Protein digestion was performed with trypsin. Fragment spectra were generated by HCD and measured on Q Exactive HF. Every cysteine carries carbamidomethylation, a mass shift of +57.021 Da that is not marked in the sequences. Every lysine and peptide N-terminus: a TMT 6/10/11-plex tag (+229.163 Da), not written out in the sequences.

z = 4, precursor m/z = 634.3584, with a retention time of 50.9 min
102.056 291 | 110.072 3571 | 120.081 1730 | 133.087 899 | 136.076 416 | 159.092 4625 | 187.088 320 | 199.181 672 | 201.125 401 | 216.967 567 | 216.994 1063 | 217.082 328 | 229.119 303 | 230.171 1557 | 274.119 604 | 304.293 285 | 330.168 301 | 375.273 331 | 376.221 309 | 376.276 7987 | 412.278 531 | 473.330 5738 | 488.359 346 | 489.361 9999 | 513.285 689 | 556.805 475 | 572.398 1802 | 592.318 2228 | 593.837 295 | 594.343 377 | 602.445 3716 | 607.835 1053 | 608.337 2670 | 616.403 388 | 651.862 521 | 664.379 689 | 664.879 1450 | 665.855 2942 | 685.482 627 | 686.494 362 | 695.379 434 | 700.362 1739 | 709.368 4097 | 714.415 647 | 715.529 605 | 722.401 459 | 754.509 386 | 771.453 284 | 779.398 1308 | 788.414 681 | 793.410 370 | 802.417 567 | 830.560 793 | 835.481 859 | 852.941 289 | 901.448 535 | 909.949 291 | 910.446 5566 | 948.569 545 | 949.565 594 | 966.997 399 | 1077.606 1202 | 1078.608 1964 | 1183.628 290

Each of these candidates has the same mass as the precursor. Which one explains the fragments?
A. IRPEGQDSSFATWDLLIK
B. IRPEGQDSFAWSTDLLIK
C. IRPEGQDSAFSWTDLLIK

Choose C, IRPEGQDSAFSWTDLLIK. Matched fragment ions of the b and y series: 11 for A, 12 for B and 15 for C.

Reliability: very strong, 99%
Peak annotations:
mz,ion
102.056,imm(E)
120.081,imm(F)
159.092,imm(W)
201.125,DL-28 internal
217.082,TD internal
229.119,DL internal
230.171,intact tag
274.119,SW internal
330.168,TDL internal
376.276,y1
489.361,y2
513.285,b7^2
556.805,b8^2
592.318,b9^2
594.343,y8-17^2
602.445,y3
665.855,b10^2
700.362,b11-18^2
709.368,b11^2
715.529,y4
793.410,b12-18^2
802.417,b12^2
830.560,y5
852.941,b13^2
901.448,b14-18^2
910.446,b14^2
966.997,b15^2
1183.628,b9